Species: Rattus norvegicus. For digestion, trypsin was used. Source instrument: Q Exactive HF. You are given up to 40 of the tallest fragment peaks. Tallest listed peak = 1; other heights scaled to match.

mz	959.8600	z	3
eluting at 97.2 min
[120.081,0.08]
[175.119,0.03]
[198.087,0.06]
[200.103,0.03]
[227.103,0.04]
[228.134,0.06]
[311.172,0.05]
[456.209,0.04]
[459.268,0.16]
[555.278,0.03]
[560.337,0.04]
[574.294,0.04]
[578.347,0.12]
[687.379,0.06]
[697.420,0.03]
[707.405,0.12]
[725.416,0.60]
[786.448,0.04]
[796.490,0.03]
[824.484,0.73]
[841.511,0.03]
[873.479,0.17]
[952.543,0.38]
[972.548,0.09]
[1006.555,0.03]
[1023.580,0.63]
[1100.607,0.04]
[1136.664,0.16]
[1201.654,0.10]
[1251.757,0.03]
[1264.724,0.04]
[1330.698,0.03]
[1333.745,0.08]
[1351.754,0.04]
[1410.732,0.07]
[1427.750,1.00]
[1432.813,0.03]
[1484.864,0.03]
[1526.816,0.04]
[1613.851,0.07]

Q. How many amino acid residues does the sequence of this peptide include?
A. The peptide is 24 residues long.

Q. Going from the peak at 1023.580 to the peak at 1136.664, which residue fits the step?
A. The interval measures 113.084 and matches leucine or isoleucine (L/I), residue mass 113.084.

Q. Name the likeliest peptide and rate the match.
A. [TMTpro]-TATFVQALQSVPETQVSVLDNGLR
Chance of being right: 99%

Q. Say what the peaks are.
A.
- 120.08: imm. F
- 175.12: y1
- 200.10: internal QA
- 227.10: internal PE
- 228.13: internal VQ
- 456.21: internal PETQ
- 459.27: y4
- 555.28: internal PETQV
- 560.34: b3-18
- 574.29: y5
- 578.35: b3
- 687.38: y6
- 697.42: a4
- 707.41: b4-18
- 725.42: b4
- 786.45: y7
- 796.49: a5
- 824.48: b5
- 873.48: y8
- 952.54: b6
- 972.55: y9
- 1006.56: b7-17
- 1023.58: b7
- 1100.61: y10
- 1136.66: b8
- 1201.65: y11
- 1264.72: b9
- 1330.70: y12
- 1333.75: b10-18
- 1351.75: b10
- 1410.73: y13-17
- 1427.75: y13
- 1432.81: b11-18
- 1526.82: y14
- 1613.85: y15